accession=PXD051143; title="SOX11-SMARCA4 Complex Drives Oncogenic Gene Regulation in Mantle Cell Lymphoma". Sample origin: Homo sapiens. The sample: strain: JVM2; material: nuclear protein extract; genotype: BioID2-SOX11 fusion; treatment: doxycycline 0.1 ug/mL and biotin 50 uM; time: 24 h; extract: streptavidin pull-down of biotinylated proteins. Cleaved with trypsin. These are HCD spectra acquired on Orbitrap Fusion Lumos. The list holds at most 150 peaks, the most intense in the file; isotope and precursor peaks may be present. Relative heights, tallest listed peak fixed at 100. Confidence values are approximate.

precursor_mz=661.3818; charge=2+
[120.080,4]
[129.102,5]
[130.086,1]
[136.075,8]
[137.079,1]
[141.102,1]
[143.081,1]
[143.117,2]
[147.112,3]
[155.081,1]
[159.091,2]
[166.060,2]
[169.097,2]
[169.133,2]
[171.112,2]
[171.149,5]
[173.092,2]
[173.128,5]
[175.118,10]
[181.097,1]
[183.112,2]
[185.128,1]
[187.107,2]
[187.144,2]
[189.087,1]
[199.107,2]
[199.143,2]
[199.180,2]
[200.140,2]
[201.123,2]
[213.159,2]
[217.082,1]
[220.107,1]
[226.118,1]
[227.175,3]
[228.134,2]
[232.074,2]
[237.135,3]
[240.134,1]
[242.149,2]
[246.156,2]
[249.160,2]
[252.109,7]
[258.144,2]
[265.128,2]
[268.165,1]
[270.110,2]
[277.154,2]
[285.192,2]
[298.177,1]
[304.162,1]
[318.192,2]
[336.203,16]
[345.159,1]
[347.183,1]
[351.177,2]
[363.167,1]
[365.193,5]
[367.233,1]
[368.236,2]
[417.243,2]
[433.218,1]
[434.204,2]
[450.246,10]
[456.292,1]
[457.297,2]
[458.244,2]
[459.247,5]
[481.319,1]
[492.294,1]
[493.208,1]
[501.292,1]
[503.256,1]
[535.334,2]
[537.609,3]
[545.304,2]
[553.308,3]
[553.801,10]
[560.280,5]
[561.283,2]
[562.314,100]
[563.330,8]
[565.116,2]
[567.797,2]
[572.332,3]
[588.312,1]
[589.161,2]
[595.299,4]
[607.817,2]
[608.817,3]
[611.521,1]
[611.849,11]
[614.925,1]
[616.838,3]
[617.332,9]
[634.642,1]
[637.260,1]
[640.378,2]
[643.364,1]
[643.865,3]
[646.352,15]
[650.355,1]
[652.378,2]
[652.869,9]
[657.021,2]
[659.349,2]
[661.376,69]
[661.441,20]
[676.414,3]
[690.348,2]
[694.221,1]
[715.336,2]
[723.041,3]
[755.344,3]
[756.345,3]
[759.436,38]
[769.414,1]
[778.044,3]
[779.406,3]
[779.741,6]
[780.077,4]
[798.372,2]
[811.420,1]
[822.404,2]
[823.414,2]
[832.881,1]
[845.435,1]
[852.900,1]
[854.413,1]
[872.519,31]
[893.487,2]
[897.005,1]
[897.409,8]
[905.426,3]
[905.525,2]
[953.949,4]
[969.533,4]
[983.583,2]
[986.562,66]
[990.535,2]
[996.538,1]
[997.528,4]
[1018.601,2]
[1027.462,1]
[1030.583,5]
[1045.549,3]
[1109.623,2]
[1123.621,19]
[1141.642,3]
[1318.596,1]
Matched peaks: 171.15: a2, 175.12: y1, 199.14: b2, 199.18: internal IL-CO, 200.14: internal NI-CO, 227.18: internal IL, 228.13: internal NI, 237.14: internal VH, 242.15: internal QL, 252.11: internal HN, 304.16: y2, 318.19: b3-H2O, 336.20: b3, 351.18: internal VHN, 365.19: internal HNI, 417.24: y3, 433.22: b4-NH3, 450.25: b4, 501.29: b9-NH3++, 535.33: a5, 545.30: y4, 553.31: y9-H2O++, 553.80: y9-NH3++, 562.31: y9++, 563.33: b5, 611.85: y10++, 646.35: y5, 652.38: precursor-H2O++, 652.87: precursor-NH3++, 676.41: b6, 759.44: y6, 872.52: y7, 905.53: b8, 969.53: y8-NH3, 986.56: y8, 1018.60: b9, 1123.62: y9
Peptide: VVHNILTQLER 0.99
Elemental formula: C58H100N18O17
Calculated monoisotopic mass: 1320.7514 Da
Mass error: -1.8 ppm
Backbone bonds with an ion: 10 of 10
Protein: Sp110 nuclear body protein (SP110, Q9HB58)
Measured neutral mass: 1320.749 Da
Residues the ladder does not order: none